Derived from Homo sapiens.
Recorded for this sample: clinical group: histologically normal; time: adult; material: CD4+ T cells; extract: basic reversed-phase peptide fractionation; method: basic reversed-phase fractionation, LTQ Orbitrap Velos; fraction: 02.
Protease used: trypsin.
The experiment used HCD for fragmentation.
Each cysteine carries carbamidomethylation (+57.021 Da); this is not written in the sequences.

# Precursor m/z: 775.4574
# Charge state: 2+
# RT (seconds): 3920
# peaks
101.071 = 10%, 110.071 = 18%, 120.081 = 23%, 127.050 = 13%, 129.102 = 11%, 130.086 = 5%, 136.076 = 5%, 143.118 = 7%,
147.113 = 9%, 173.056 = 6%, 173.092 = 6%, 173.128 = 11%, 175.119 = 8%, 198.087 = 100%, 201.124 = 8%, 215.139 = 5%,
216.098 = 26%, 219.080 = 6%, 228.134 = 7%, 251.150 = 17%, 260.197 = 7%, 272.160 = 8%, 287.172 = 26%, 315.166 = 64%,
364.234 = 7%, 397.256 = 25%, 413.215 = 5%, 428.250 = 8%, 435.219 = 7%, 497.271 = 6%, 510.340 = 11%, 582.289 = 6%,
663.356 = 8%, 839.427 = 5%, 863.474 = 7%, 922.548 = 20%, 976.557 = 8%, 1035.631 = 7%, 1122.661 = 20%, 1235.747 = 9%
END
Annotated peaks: 101.071 -> immonium Q; 110.071 -> immonium H; 129.102 -> y1-H2O; 130.086 -> y1-NH3; 147.113 -> y1; 173.128 -> IS-CO internal; 198.087 -> b2-H2O; 201.124 -> IS internal; 216.098 -> b2; 251.150 -> LH internal; 260.197 -> y2; 287.172 -> a3; 315.166 -> b3; 364.234 -> LLH internal; 397.256 -> y3; 413.215 -> IGNQ internal; 428.250 -> b4; 497.271 -> b5-H2O; 510.340 -> y4; 922.548 -> y8; 1035.631 -> y9; 1122.661 -> y10; 1235.747 -> y11
Call: (carb)-TAVISIGNQLLHLK - 99%
Chemical formula: C69H120N20O20
Mass error: +0.9 ppm
Cleavages seen: 9 of 13
Order not shown by the fragments: T1-A2, G7-L10